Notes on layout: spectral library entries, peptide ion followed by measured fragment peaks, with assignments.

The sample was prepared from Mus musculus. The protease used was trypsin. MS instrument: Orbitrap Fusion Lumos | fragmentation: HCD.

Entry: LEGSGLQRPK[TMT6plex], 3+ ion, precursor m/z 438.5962
[143.118 27]
[152.107 20]
[170.118 22]
[178.198 25]
[178.205 44]
[184.072 47]
[197.128 21]
[215.139 393] a2
[230.170 146] cleaved tag
[237.168 20] y2 2+
[243.134 93] b2
[251.114 28]
[268.141 58]
[269.161 15]
[287.172 62]
[295.104 16]
[313.115 47]
[315.166 29] GSGL internal
[315.219 26] y3 2+
[316.200 16]
[318.213 18]
[319.210 21]
[370.735 22] y4-NH3 2+
[376.276 88] y1
[379.248 51] y4 2+
[398.204 35]
[426.199 22] b5-H2O
[435.790 28] y5 2+
[464.301 109] y6 2+
[473.329 637] y2
[487.930 20]
[503.804 25]
[507.817 79] y7 2+
[518.810 18]
[527.323 54] y8-H2O 2+
[527.817 30] y8-NH3 2+
[536.328 999] y8 2+
[571.332 26]
[582.300 16]
[591.844 142] y9-H2O 2+
[599.326 72]
[600.849 524] y9 2+
[612.403 158] y3-NH3
[714.389 69]
[722.450 16]
[723.435 76]
[728.368 35]
[740.462 91] y4-NH3
[842.483 32]
[843.431 32]
[896.499 35]
[897.498 35]
[899.508 33]
[913.521 112]
[914.520 243]
[916.531 166]
[917.529 216]
[971.527 17]
[1025.547 41]
[1028.556 46]
[1042.563 57]
[1043.562 145]
[1045.573 100]
[1046.571 137]
Estimated probability: 99%

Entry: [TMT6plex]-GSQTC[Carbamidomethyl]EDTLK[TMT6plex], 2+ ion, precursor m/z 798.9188
[173.149 77]
[178.200 651]
[178.207 180]
[186.152 41]
[188.159 48]
[230.170 753] cleaved tag
[259.196 45] a1
[287.192 140] b1
[331.254 40]
[346.228 97] a2
[374.223 164] b2
[376.275 583] y1
[391.249 56]
[420.559 38]
[470.750 36]
[474.287 122] a3
[489.360 232] y2
[500.712 37]
[502.282 274] b3
[520.289 40]
[575.335 42] a4
[585.321 54] b4-H2O
[590.407 548] y3
[603.329 177] b4
[671.273 45]
[705.434 143] y4
[735.022 39]
[735.364 122] a5
[763.361 128] b5
[775.914 48]
[776.906 116]
[789.913 241] precursor-H2O 2+
[790.405 99] precursor-NH3 2+
[816.468 58] y5-H2O
[834.475 93] y5
[864.406 101] a6
[869.526 48]
[892.401 206] b6
[909.428 49]
[990.401 47] b7-NH3
[994.507 214] y6
[1007.429 999] b7
[1064.451 98]
[1080.485 51] a8
[1095.555 168] y7
[1108.477 372] b8
[1181.126 40]
[1193.566 147] a9
[1203.551 90] b9-H2O
[1221.561 281] b9
[1223.617 87] y8
[1239.571 130]
[1270.572 42]
[1310.645 112] y9
[1367.667 208]
[1397.681 57]
[1420.692 92]
[1421.685 117]
[1423.703 155]
[1424.692 203]
[1438.702 383]
[1439.704 439]
[1441.712 639]
[1442.710 740]
Estimated probability: 99%

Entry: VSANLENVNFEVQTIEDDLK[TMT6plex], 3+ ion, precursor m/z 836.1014
[120.081 174] imm(F)
[136.076 57]
[171.149 79]
[178.203 999]
[187.107 73] b2
[187.144 115] TI-CO internal
[201.123 82]
[212.103 115]
[215.139 61] TI internal
[216.098 194]
[228.134 125] NL internal
[230.066 527]
[230.170 407] cleaved tag
[234.123 54] NF-CO internal
[240.134 49] b3-H2O
[243.134 51] LE internal
[245.095 64]
[249.123 62] FE-CO internal
[262.118 70] NF internal
[263.191 117]
[266.150 48]
[276.134 81]
[277.118 155] FE internal
[280.165 57]
[294.144 70]
[294.181 104] y3-NH3 2+
[311.172 79]
[315.155 101]
[323.233 183]
[343.150 575]
[358.179 134]
[376.275 630] y1
[383.192 49]
[391.161 92] NFE internal
[422.204 64]
[440.250 75]
[489.360 590] y2
[515.247 53]
[570.290 59]
[604.387 296] y3
[620.262 48]
[710.347 65] b7-H2O
[711.333 87] b7-NH3
[719.414 407] y4
[728.357 74] b7
[810.402 49] b8-NH3
[811.404 53]
[827.427 77] b8
[830.446 108] y5-H2O
[848.456 796] y5
[877.573 70]
[924.445 62] b9-NH3
[941.471 60] b9
[961.540 226] y6
[1062.589 176] y7
[1155.619 57]
[1173.626 73] y8-NH3
[1190.648 51] y8
[1217.581 58] b11
[1314.833 168]
[1368.912 52]
[1387.575 50]
[1498.088 58]
[1738.623 49]
Estimated probability: 99%

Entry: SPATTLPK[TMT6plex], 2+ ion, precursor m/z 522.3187
[141.102 15] PA-CO internal
[157.097 99] a2
[169.097 32] PA internal
[178.203 11]
[185.092 130] b2
[230.170 69] cleaved tag
[237.168 14]
[238.119 66] b3-H2O
[252.134 58] PAT-H2O internal
[256.129 112] b3
[270.145 33] PAT internal
[298.176 12]
[312.156 14]
[335.172 23]
[339.166 44] b4-H2O
[353.182 26]
[357.177 24] b4
[371.193 11] PATT internal
[376.276 121] y1
[422.204 48]
[440.214 49] b5-H2O
[458.225 10] b5
[466.267 12]
[472.326 12]
[473.329 999] y2
[504.308 18]
[535.288 16]
[543.314 12]
[553.298 15] b6-H2O
[568.402 11] y3-H2O
[586.413 109] y3
[687.460 112] y4
[752.486 14]
[788.508 99] y5
[841.534 14] y6-H2O
[859.544 60] y6
Estimated probability: 99%